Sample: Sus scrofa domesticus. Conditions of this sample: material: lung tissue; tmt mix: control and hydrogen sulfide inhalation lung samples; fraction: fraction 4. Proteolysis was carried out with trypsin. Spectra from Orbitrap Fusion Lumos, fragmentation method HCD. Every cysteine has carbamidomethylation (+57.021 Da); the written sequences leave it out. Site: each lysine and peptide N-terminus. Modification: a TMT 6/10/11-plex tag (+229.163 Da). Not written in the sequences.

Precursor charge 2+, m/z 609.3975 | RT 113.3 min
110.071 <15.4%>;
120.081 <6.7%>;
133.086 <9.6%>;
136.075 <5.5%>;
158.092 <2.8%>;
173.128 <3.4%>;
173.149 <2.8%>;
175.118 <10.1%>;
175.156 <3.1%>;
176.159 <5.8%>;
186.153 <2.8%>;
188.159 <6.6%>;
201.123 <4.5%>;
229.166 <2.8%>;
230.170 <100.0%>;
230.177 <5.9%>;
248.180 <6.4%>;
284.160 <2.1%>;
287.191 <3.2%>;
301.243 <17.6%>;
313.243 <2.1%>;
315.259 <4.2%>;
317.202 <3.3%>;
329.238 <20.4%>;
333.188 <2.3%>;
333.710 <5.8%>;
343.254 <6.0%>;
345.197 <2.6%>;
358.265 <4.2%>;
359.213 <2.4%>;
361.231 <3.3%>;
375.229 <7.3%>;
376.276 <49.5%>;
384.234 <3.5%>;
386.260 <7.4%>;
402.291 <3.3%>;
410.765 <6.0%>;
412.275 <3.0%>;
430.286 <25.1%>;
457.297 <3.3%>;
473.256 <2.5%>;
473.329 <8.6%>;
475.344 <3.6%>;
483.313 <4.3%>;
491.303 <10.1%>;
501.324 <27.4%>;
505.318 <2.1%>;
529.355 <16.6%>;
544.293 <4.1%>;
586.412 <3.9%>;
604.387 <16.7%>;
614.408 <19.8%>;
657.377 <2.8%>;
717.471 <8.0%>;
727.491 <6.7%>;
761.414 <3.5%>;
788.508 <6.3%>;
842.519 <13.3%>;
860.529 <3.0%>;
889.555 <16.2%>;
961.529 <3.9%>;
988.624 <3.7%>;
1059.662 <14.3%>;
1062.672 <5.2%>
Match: VTAILDK
Posterior probability: 0.99
Mods: only the fixed ones | Chemical formula: C50[13C]8H102N10[15N]2O15 | Theoretical neutral mass: 1216.7797 Da | Explained intensity: 62% | Observed mass: 1216.780 Da
Fragment matches: 376.276 is y1 | 491.303 is y2 | 604.387 is y3 | 717.471 is y4 | 788.508 is y5 | 889.555 is y6 | 329.238 is b1 | 430.286 is b2 | 501.324 is b3 | 614.408 is b4 | 727.491 is b5 | 842.519 is b6 | 358.265 is y1-H2O | 412.275 is b2-H2O | 483.313 is b3-H2O | 301.243 is a1 | 402.291 is a2 | 473.329 is a3 | 586.412 is a4 | 230.170 is cleaved tag
Looks chimeric with: SLVHTVTVTVVEGTR (3+), giving 175.118 is y1 | 333.188 is y3 | 529.355 is b3 | 761.414 is y7 | 961.529 is y9